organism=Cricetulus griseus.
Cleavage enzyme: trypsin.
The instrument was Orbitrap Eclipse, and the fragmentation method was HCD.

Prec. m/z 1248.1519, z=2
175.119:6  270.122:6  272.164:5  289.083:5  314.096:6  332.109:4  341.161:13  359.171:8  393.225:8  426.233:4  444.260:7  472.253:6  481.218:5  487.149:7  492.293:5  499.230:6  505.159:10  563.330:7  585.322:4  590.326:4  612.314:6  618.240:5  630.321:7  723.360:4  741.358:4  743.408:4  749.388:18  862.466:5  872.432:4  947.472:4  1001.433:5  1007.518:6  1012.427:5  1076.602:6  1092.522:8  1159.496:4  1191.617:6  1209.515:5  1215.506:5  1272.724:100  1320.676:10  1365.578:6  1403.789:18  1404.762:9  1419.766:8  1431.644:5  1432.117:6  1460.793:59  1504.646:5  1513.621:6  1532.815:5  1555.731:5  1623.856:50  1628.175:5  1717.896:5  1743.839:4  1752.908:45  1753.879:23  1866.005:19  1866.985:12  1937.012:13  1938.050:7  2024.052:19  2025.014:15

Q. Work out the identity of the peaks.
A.
y(12) 1272.724
y(14) 1460.793
y(15) 1623.856
y(16) 1752.908
y(17) 1866.005
y(19) 2024.052
y(7) 749.388
y(13) 1403.789
b(3)-18 341.161
y(18) 1937.012
b(10) 1092.522
b(3) 359.171
y(3) 393.225
a(4) 444.260
b(6) 630.321
y(5) 563.330
y(1) 175.119
y(10) 1076.602
b(4) 472.253
b(2)-18 270.122
b(6)-18 612.314
y(8) 862.466
y(4) 492.293
b(7) 743.408

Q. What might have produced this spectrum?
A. WTAISALEYGMPVTLIGEAVFAR (99%)

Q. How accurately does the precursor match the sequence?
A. Calculation gives m/z 1248.1538, hence an error of -1.5 ppm.

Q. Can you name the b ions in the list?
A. b3, b4, b6, b7 and b10.

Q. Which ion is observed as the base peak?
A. The ion y(12) accounts for m/z 1272.724: the last 12 residues (PVTLIGEAVFAR), charge 1+.

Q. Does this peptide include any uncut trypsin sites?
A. No.